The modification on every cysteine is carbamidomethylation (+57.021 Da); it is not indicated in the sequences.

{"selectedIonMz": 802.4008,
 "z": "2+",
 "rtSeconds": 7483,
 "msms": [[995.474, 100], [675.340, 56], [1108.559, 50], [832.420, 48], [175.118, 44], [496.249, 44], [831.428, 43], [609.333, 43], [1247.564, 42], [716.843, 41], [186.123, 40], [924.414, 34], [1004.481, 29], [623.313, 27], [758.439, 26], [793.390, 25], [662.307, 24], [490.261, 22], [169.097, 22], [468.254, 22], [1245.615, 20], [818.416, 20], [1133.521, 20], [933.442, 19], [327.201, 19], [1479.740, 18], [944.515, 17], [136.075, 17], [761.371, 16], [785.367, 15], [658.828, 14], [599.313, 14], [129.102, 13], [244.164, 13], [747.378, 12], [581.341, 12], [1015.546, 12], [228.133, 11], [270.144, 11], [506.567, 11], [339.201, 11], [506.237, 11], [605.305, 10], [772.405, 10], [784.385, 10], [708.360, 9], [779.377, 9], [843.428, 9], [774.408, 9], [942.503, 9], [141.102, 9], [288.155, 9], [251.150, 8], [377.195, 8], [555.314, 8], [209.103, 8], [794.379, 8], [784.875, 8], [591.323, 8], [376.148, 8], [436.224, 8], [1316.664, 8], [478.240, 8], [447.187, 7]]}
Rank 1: TSVAHIYAVGDVTDR (90%)
Molecular formula: C69H110N20O24
Calculated monoisotopic mass: 1602.8002 Da
Error: -8.2 ppm
Explained intensity: 49%
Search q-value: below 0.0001
Measured neutral mass: 1602.787 Da
Peaks accounted for: y1 = 175.118, y4 = 490.261, y6 = 662.307, y7 = 761.371, y8 = 832.420, y9 = 995.474, y10 = 1108.559, y11 = 1245.615, y11++ = 623.313, y12 = 1316.664, y12++ = 658.828, y13++ = 708.360, b3 = 288.155, b5 = 496.249, b6 = 609.333, b7 = 772.405, b8 = 843.428, b9 = 942.503, b3-H2O = 270.144, b5-H2O = 478.240, b6-H2O = 591.323, a5 = 468.254, a6 = 581.341, parent-H2O++ = 793.390, int(AH) = 209.103, int(AVG) = 228.133, int(HI) = 251.150, Y immonium = 136.075

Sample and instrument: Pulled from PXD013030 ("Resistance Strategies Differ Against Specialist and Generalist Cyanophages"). Sample conditions: organism: Synechococcus; treatment: cyanophage infection. The proteins were cleaved with trypsin. Measured on Q Exactive (HCD).